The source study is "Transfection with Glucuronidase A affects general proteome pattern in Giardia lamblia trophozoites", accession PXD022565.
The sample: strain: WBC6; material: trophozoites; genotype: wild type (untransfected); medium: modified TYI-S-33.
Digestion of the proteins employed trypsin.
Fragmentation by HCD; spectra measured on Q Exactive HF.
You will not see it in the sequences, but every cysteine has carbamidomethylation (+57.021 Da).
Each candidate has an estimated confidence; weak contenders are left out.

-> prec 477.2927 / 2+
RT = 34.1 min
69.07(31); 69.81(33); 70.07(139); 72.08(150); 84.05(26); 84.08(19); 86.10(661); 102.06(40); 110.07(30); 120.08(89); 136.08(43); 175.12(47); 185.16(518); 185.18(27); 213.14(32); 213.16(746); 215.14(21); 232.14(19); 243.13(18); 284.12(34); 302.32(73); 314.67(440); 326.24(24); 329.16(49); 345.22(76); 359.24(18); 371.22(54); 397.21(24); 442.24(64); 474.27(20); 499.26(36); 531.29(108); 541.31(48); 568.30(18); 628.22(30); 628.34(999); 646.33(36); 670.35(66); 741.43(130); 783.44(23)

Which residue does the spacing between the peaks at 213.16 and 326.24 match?
Observed 113.08, residue mass 113.08, matched to leucine or isoleucine (L/I).

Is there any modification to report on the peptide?
No.

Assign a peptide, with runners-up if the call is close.
LVIPGEIGR (very high)

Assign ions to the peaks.
P immonium (70.07) | V immonium (72.08) | E-H2O immonium (84.05) | L/I immonium (86.10) | E immonium (102.06) | y1 (175.12) | a2 (185.16) | b2 (213.16) | int(EI-CO) (215.14) | y2 (232.14) | int(EI) (243.13) | int(PGE) (284.12) | y6^2+ (314.67) | b3 (326.24) | y3 (345.22) | y7^2+ (371.22) | int(IPGE) (397.21) | y4 (474.27) | y5 (531.29) | y6 (628.34) | y7 (741.43)
Probable second peptide in the scan: RGDIVEIFTGGHK, 3+, precursor 476.92. Ions: b3 (329.16) | b4 (442.24) | y5 (499.26) | b5 (541.31) | y6 (646.33) | b6 (670.35) | b7 (783.44)